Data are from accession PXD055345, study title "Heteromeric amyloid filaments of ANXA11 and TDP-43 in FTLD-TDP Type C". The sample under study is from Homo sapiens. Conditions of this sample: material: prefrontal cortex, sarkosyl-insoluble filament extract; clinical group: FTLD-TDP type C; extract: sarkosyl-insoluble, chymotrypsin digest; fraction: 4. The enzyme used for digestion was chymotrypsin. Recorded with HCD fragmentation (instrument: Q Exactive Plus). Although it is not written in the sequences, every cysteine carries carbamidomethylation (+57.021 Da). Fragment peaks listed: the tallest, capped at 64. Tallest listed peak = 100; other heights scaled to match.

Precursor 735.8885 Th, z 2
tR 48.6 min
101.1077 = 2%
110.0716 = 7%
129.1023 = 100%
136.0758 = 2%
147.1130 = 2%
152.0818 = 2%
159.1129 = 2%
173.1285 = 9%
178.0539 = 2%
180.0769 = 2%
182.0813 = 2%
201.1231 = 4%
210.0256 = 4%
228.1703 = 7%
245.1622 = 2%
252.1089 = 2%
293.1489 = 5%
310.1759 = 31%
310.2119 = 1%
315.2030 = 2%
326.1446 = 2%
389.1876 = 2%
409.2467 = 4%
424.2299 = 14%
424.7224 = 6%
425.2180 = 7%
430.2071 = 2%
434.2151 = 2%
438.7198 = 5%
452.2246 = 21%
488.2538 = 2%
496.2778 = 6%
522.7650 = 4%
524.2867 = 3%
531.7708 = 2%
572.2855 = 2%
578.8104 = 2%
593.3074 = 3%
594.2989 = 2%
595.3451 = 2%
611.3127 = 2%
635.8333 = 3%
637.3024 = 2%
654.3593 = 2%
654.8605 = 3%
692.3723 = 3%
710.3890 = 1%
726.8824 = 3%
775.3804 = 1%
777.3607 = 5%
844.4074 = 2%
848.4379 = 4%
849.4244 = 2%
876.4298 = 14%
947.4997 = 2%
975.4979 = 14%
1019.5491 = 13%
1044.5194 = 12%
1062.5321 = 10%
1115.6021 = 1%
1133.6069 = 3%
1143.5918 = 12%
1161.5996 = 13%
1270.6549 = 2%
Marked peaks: immonium K 101.1077; immonium H 110.0716; immonium Y 136.0758; a2+ 173.1285; y1+ 182.0813; b2+ 201.1231; internal VK 228.1703; internal GGH 252.1089; y2-NH3+ 293.1489; y2+ 310.1759; internal SVK 315.2030; internal PNN 326.1446; b8++ 389.1876; y3+ 409.2467; a5+ 424.2299; b9-NH3++ 430.2071; b5-H2O+ 434.2151; b9++ 438.7198; b5+ 452.2246; b10++ 488.2538; y4+ 496.2778; b11-H2O++ 522.7650; b11++ 531.7708; y10++ 578.8104; y5+ 595.3451; internal PNNVVS 611.3127; y12++ 635.8333; y13++ 692.3723; precursor-H2O++ 726.8824; b8+ 777.3607; a9+ 848.4379; b9+ 876.4298; a10+ 947.4997; b10+ 975.4979; y9+ 1019.5491; b11-H2O+ 1044.5194; b11+ 1062.5321; a12+ 1133.6069; b12-H2O+ 1143.5918; b12+ 1161.5996; y12+ 1270.6549
Best match: SLGGHPNNVVSVKY
Match probability: 0.99
Modified residues: none
Chemical formula: C65H103N19O20
Precursor mass error: -0.2 ppm
Bonds covered: 10 of 13
From protein: Kinesin-like protein KIF21A (KIF21A, Q7Z4S6)
Protein positions: 1382-1395
Cleavage: one end was not made by the enzyme
Order taken from the database: P6-N8